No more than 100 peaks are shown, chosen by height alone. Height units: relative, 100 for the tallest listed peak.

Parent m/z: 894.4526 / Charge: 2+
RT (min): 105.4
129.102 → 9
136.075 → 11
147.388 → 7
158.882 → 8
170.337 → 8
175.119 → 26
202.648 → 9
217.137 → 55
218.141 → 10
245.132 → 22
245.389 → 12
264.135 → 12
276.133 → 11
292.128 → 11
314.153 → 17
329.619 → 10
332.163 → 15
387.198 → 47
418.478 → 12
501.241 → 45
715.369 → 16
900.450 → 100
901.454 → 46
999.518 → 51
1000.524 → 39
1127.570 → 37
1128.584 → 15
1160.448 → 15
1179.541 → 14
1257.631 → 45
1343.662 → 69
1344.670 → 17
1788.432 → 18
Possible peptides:
- MLSLSEQVGQTLNPDR (0.99)
Formula: C74H126N22O27S | Calculated mass: 1786.8883 Da | Protein: Adhesin-binding fucosylated histo-blood group antigen (babA, Q1HW16) | Position in protein: 381-396 | Protein's organism: Helicobacter pylori | Neutral mass: 1786.891 Da | Order not fixed by the main ion series: M1-L2, S5-E6, G9-Q10, T11-L12, P14-D15
Interpreted peaks:
175.119	y1
387.198	y3
501.241	y4
715.369	y6
900.450	y8
999.518	y9
1127.570	y10
1343.662	y12
245.132	b2
332.163	b3
314.153	b3-H2O
217.137	a2
218.141	a2 13C
901.454	y8 13C
1000.524	y9 13C
1128.584	y10 13C
1344.670	y12 13C

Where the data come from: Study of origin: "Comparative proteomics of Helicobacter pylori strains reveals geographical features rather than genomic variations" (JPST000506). The sample: organism: Helicobacter pylori. Proteins were cut into peptides with trypsin.